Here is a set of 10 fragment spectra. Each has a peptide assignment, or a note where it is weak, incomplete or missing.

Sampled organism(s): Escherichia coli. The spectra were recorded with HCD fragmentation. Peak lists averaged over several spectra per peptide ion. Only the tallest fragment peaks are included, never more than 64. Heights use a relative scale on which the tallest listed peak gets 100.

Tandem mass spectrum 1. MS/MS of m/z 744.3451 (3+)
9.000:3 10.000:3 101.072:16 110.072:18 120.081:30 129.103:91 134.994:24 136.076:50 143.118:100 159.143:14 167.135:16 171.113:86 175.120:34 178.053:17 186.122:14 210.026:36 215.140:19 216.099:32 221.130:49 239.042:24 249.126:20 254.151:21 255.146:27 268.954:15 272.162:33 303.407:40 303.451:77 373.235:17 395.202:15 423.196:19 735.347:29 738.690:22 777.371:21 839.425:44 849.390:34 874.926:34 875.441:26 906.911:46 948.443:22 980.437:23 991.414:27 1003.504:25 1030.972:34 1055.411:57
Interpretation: GLTFDSGGISIKPSEGM(+15.99)DEM(+15.99)K
Probability correct: 90%
Close rivals: none close
Molecular formula: C93H151N23O36S2
Share of listed intensity explained: 49%
Source protein: Cytosol aminopeptidase (pepA, P68767)
Position in protein: 271-291
Labelled peaks:
* 120.08 = imm(F)
* 129.10 = y1-H2O
* 143.12 = a2
* 171.11 = b2
* 254.15 = b3-H2O
* 272.16 = b3
* 423.20 = y3
* 735.35 = b8
* 738.69 = p-NH3+++
* 777.37 = y14++
* 849.39 = y16++
* 906.91 = y17++
* 948.44 = y18-CH4SO++
* 980.44 = y18++
* 991.41 = y9-CH4SO
* 1030.97 = y19++
* 1055.41 = y9

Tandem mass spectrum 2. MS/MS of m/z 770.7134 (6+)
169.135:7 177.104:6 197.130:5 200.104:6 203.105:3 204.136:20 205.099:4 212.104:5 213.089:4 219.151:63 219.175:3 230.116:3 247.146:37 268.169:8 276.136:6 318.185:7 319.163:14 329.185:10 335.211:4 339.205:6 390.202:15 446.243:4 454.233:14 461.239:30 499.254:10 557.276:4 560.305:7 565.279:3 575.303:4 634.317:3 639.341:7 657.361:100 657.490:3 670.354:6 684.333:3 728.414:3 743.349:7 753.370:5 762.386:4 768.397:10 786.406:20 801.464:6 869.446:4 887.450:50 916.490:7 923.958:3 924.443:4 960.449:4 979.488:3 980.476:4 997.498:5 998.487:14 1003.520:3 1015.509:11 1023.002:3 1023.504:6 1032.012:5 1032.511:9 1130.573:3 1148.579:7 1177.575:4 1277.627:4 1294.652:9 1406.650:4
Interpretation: GNLVVGDSEGYLHWINVEDGRFVAQQKVDSSGFQTEPVAADGK
Probability correct: 60%
Close rivals: none of these, probability 40%
Labelled peaks:
* 169.14 = PV-CO internal
* 177.10 = GF-CO internal
* 197.13 = PV internal
* 200.10 = AQ internal
* 204.14 = y2
* 205.10 = GF internal
* 212.10 = QT-H2O internal
* 219.15 = FV-CO internal
* 230.12 = QT internal
* 247.15 = FV internal
* 268.17 = PVA internal
* 276.14 = FQ internal
* 318.19 = FVA internal
* 319.16 = y3
* 329.19 = y7++
* 339.21 = PVAA internal
* 390.20 = y4
* 446.24 = FVAQ internal
* 454.23 = PVAAD internal
* 461.24 = y5
* 499.25 = y10-H2O++
* 560.31 = y6
* 657.36 = y7
* 768.40 = y8-H2O
* 786.41 = y8
* 869.45 = y9-H2O
* 887.45 = y9
* 923.96 = y18-NH3++
* 997.50 = y10-H2O
* 998.49 = y10-NH3
* 1015.51 = y10
* 1023.00 = y20-H2O++
* 1023.50 = y20-NH3++
* 1032.01 = y20++
* 1032.51 = y20++ 13C

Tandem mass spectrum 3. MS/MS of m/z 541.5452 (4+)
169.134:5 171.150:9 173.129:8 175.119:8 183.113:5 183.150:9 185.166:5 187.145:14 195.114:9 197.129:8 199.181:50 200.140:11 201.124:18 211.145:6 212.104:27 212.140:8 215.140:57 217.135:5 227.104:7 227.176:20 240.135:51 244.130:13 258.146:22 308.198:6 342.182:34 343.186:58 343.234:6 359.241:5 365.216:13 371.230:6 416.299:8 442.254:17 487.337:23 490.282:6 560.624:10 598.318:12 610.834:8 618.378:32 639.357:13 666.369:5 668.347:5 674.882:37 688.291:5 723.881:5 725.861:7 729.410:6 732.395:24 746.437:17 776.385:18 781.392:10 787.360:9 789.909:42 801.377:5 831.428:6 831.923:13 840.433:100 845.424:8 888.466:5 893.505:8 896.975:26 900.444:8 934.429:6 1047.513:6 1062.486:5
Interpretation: GSLLLTDDAREVFQMALRK
Probability correct: 99%
Close rivals: none close
Molecular formula: C94H159N27O29S
Share of listed intensity explained: 67%
Source protein: Spermidine/putrescine-binding periplasmic protein (potD, P0AFK9)
Position in protein: 161-179
Labelled peaks:
* 173.13 = SL-CO internal
* 183.11 = SL-H2O internal
* 187.15 = LT-CO internal
* 197.13 = LT-H2O internal
* 199.18 = LL-CO internal
* 200.14 = y3-NH3++
* 201.12 = SL internal
* 215.14 = LT internal
* 227.18 = LL internal
* 240.14 = b3-H2O
* 258.15 = b3
* 343.23 = a4
* 371.23 = b4
* 416.30 = y3
* 487.34 = y4
* 560.62 = y14+++
* 598.32 = y15+++
* 618.38 = y5
* 639.36 = y10++
* 666.37 = y11-NH3++
* 674.88 = y11++
* 723.88 = y12-NH3++
* 729.41 = y6-NH3
* 732.40 = y12++
* 746.44 = y6
* 781.39 = y13-NH3++
* 789.91 = y13++
* 831.43 = y14-H2O++
* 831.92 = y14-NH3++
* 840.43 = y14++
* 888.47 = y15-NH3++
* 893.51 = y7
* 896.98 = y15++

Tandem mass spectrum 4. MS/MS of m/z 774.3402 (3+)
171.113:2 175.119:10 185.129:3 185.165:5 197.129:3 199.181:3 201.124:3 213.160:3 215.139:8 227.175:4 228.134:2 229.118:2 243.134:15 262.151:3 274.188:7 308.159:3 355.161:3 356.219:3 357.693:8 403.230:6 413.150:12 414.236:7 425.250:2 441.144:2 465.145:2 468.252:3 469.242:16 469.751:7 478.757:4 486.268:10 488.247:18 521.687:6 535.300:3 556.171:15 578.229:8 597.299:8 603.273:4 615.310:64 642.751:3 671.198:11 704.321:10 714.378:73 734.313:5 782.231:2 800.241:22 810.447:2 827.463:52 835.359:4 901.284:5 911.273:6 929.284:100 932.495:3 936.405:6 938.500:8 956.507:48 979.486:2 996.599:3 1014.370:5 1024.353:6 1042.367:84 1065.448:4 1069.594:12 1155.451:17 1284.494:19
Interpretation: GLGEMN(+0.98)PEQLWETTMDPESR
Probability correct: 90%
Close rivals: none close
Molecular formula: C97H149N25O37S2
Share of listed intensity explained: 7%
Source protein: DNA gyrase subunit B (gyrB, P0AES6)
Position in protein: 741-760
Labelled peaks:
* 171.11 = b2
* 175.12 = y1
* 228.13 = b3
* 262.15 = y2
* 488.25 = y4
* 603.27 = y5
* 734.31 = y6
* 835.36 = y7
* 936.41 = y8
* 1065.45 = y9

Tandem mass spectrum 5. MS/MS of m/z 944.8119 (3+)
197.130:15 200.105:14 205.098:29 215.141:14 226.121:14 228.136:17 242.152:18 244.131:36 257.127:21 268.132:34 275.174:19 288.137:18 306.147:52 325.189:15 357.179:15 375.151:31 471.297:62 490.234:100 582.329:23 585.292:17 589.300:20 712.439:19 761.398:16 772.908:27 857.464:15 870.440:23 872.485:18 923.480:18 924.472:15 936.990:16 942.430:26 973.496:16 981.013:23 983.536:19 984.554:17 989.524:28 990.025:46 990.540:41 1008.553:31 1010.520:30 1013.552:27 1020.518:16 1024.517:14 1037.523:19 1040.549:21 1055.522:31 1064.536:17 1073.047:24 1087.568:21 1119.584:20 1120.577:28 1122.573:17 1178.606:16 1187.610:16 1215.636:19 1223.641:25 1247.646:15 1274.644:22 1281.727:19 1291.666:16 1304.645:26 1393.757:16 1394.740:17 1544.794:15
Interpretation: GMLSHWMVIKDGIISNYQAVVPSTW
Probability correct: 90%
Close rivals: none close
Molecular formula: C130H198N32O35S2
Share of listed intensity explained: 27%
Source protein: Hydrogenase-2 large chain (hybC, P0ACE0)
Position in protein: 480-504
Labelled peaks:
* 205.10 = y1
* 288.14 = y2-H2O
* 306.15 = y2
* 490.23 = y4
* 589.30 = y5
* 870.44 = y8-NH3
* 936.99 = y17-H2O++
* 942.43 = b8
* 973.50 = b17++
* 1037.52 = b18++
* 1055.52 = b9
* 1064.54 = b19-NH3++
* 1073.05 = b19++
* 1122.57 = b20++

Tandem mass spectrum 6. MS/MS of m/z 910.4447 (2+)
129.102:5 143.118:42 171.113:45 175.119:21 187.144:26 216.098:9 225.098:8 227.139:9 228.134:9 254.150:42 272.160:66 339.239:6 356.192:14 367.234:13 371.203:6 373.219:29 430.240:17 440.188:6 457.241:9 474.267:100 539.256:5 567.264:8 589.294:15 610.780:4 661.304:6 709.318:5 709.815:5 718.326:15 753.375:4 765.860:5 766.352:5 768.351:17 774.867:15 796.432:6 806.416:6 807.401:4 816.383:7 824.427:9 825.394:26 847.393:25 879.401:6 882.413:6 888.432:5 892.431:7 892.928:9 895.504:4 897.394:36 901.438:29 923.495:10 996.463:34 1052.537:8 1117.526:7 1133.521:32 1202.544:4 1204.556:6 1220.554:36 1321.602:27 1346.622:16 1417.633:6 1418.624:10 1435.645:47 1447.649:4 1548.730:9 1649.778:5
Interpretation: GITINTSHVEY(+15.99)DTPTR
Probability correct: 99%
Close rivals: none close
Molecular formula: C77H122N22O29
Share of listed intensity explained: 85%
Labelled peaks:
* 143.12 = a2
* 171.11 = b2
* 175.12 = y1
* 216.10 = NT internal
* 225.10 = SH internal
* 228.13 = IN internal
* 254.15 = b3-H2O
* 272.16 = b3
* 356.19 = y3-NH3
* 367.23 = b4-H2O
* 373.22 = y3
* 440.19 = NTSH internal
* 457.24 = y4-NH3
* 474.27 = y4
* 567.26 = y9++
* 589.29 = y5
* 610.78 = y10++
* 661.30 = y11++
* 709.32 = y12-H2O++
* 709.82 = y12-NH3++
* 718.33 = y12++
* 765.86 = y13-H2O++
* 766.35 = y13-NH3++
* 768.35 = y6
* 774.87 = y13++
* 796.43 = a8
* 806.42 = b8-H2O
* 807.40 = b8-NH3
* 816.38 = y14-H2O++
* 824.43 = b8
* 825.39 = y14++
* 895.50 = a9
* 897.39 = y7
* 901.44 = p-H2O++
* 923.50 = b9
* 996.46 = y8
* 1052.54 = b10
* 1133.52 = y9
* 1202.54 = y10-H2O
* 1220.55 = y10
* 1321.60 = y11
* 1346.62 = b12
* 1417.63 = y12-H2O
* 1418.62 = y12-NH3
* 1435.65 = y12
* 1548.73 = y13
* 1649.78 = y14

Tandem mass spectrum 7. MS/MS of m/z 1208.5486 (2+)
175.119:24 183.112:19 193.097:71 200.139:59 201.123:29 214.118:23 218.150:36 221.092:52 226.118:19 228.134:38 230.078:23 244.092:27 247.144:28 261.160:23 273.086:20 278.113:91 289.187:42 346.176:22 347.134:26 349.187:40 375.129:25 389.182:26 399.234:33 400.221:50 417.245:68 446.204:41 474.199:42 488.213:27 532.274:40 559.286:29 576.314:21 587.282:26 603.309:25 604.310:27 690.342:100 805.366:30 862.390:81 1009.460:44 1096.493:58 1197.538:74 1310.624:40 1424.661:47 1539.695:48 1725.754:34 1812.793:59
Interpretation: GYGVNISGEN(+0.98)NITSFGN(+0.98)SADQAAK
Probability correct: 75%
Close rivals: GYGVNISGENN(+0.98)ITSFGN(+0.98)SADQAAK, probability 25%
The fragments leave the site open.
Labelled peaks, assuming the first:
* 193.10 = a2
* 200.14 = y2-H2O
* 201.12 = y2-NH3
* 214.12 = VN internal
* 218.15 = y2
* 221.09 = b2
* 228.13 = NI internal
* 230.08 = N(+0.98)N internal
* 244.09 = DQ internal
* 278.11 = b3
* 289.19 = y3
* 399.23 = y4-H2O
* 400.22 = y4-NH3
* 417.25 = y4
* 474.20 = b5-NH3
* 532.27 = y5
* 576.31 = a6
* 587.28 = b6-NH3
* 603.31 = y6
* 604.31 = b6
* 690.34 = y7
* 805.37 = y8
* 862.39 = y9
* 1009.46 = y10
* 1096.49 = y11
* 1197.54 = y12
* 1310.62 = y13
* 1424.66 = y14
* 1539.70 = y15
* 1725.75 = y17
* 1812.79 = y18

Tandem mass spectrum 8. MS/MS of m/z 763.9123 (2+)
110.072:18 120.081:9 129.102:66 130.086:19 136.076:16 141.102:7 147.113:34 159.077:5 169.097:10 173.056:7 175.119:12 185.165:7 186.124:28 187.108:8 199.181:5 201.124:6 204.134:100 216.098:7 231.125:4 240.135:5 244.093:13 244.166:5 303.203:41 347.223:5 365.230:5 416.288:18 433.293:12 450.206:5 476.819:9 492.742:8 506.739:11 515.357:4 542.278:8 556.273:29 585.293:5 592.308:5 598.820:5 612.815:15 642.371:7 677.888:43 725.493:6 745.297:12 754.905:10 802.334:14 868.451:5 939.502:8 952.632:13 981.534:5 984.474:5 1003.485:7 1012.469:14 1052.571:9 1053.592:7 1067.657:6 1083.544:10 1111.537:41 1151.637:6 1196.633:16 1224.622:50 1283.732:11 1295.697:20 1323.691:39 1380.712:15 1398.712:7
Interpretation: GN(+0.98)ASEDARPIVLVGK
Probability correct: 99%
Close rivals: none close
Molecular formula: C65H111N19O23
Share of listed intensity explained: 76%
Source protein: Cytosol aminopeptidase (pepA, P68767)
Position in protein: 256-270
Labelled peaks:
* 129.10 = y1-H2O
* 130.09 = y1-NH3
* 147.11 = y1
* 159.08 = AS internal
* 173.06 = b2
* 186.12 = y2-H2O
* 187.11 = y2-NH3
* 204.13 = y2
* 216.10 = a3
* 244.09 = b3
* 303.20 = y3
* 416.29 = y4
* 476.82 = y9++
* 506.74 = b10++
* 515.36 = y5
* 556.27 = b11++
* 612.82 = b12++
* 642.37 = y12++
* 677.89 = y13++
* 725.49 = y7
* 754.91 = p-H2O++
* 802.33 = b8
* 952.63 = y9
* 984.47 = a10
* 1012.47 = b10
* 1067.66 = y10
* 1083.54 = a11
* 1111.54 = b11
* 1196.63 = a12
* 1224.62 = b12
* 1283.73 = y12
* 1295.70 = a13
* 1323.69 = b13
* 1380.71 = b14

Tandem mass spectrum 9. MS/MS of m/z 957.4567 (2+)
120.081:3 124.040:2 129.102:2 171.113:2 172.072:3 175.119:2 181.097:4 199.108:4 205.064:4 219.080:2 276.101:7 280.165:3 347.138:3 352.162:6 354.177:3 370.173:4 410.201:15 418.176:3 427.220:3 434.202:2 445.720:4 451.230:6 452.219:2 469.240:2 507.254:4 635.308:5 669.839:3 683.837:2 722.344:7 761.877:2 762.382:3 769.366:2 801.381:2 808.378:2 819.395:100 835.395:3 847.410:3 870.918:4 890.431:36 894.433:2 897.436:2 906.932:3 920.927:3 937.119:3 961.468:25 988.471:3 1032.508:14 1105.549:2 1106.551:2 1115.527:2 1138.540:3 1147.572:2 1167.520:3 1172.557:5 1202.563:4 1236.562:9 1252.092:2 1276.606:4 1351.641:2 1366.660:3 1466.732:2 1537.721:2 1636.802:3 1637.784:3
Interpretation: GNPTVEAEVHLEGGFVGMA
Probability correct: 90%
Close rivals: none close
Molecular formula: C83H128N22O28S
Share of listed intensity explained: 13%
Source protein: Enolase (eno, P0A6P9)
Position in protein: 17-35
Labelled peaks:
* 120.08 = imm(F)
* 172.07 = b2
* 352.16 = b4-H2O
* 370.17 = b4
* 451.23 = b5-H2O
* 452.22 = b5-NH3
* 469.24 = b5
* 769.37 = b15++
* 847.41 = b17++
* 897.44 = b9
* 1147.57 = b11
* 1276.61 = b12
* 1537.72 = b15
* 1636.80 = b16
* 1637.78 = b16 13C

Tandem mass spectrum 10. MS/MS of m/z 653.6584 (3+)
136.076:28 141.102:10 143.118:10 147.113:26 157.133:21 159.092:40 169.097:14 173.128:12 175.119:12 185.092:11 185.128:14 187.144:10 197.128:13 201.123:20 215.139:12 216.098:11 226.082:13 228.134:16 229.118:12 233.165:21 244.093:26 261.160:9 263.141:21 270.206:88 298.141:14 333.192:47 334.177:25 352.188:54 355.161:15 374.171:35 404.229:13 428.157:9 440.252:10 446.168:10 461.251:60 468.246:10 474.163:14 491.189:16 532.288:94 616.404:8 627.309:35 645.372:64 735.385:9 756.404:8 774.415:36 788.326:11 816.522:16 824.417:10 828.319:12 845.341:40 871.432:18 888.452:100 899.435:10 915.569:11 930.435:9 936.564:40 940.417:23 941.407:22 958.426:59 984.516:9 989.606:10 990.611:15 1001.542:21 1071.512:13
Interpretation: GN(+0.98)GFNPAEGLINELAGAWK
Probability correct: 90%
Close rivals: GNGFN(+0.98)PAEGLINELAGAWK, probability 5%
The fragments leave the site open.
Molecular formula: C88H131N23O28
Share of listed intensity explained: 61%
Source protein: Bifunctional glutathionylspermidine synthetase/amidase (gss, P0AES0)
Position in protein: 356-374
Labelled peaks, assuming the first:
* 141.10 = PA-CO internal
* 147.11 = y1
* 157.13 = LA-CO internal
* 159.09 = imm(W)
* 169.10 = PA internal
* 185.13 = LA internal
* 216.10 = NE-CO internal
* 226.08 = NE-H2O internal
* 228.13 = IN internal
* 244.09 = NE internal
* 298.14 = PAE internal
* 333.19 = y2
* 355.16 = PAEG internal
* 404.23 = y3
* 461.25 = y4
* 468.25 = PAEGL internal
* 474.16 = b5-NH3
* 491.19 = b5
* 532.29 = y5
* 645.37 = y6
* 756.40 = y7-H2O
* 774.42 = y7
* 788.33 = b8
* 828.32 = b9-NH3
* 845.34 = b9
* 871.43 = y8-NH3
* 888.45 = y8
* 930.44 = a10
* 940.42 = b10-H2O
* 941.41 = b10-NH3
* 958.43 = b10
* 984.52 = y9-NH3
* 1001.54 = y9
* 1071.51 = b11